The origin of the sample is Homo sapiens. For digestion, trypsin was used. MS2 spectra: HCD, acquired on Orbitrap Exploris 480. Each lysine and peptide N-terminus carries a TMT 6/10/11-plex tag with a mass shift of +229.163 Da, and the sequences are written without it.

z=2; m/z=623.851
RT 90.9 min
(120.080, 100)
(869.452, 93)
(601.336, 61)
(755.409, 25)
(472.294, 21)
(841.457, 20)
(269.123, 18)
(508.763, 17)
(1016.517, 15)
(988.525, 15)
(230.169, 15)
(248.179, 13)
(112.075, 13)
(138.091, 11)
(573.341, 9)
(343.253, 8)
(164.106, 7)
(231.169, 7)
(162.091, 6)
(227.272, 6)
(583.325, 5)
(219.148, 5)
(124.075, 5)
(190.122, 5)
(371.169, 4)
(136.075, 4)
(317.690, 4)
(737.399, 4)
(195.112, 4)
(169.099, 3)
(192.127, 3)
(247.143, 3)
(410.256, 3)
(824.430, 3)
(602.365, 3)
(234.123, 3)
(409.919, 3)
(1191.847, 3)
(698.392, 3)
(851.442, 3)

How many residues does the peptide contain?
9 residues.

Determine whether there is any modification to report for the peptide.
No.

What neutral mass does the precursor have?
Take the m/z, subtract 1.00728, multiply what remains by 2, and you get 1245.687 Da.

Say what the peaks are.
231.169 y2 +VL
343.253 b1 +L
472.294 b2 +E
601.336 b3 +E
698.392 b4 +P
755.409 b5 +G
869.452 b6 +N
1016.517 b7 +F
583.325 b3-H2O
737.399 b5-H2O
851.442 b6-H2O
573.341 a3
841.457 a6
988.525 a7
219.148 FV-CO internal
247.143 FV internal
269.123 PGN internal
120.080 immonium F
230.169 tag ion

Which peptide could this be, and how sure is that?
  LEEPGNFVL: 0.99

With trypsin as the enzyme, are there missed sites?
No missed cleavages.

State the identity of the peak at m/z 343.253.
Peak m/z 343.253 -> b1: the first residue (L), charge 1+.

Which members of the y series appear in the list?
y2.

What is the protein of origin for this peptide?
Nesprin-2 (SYNE2, Q8WXH0), residues 1278 to 1286.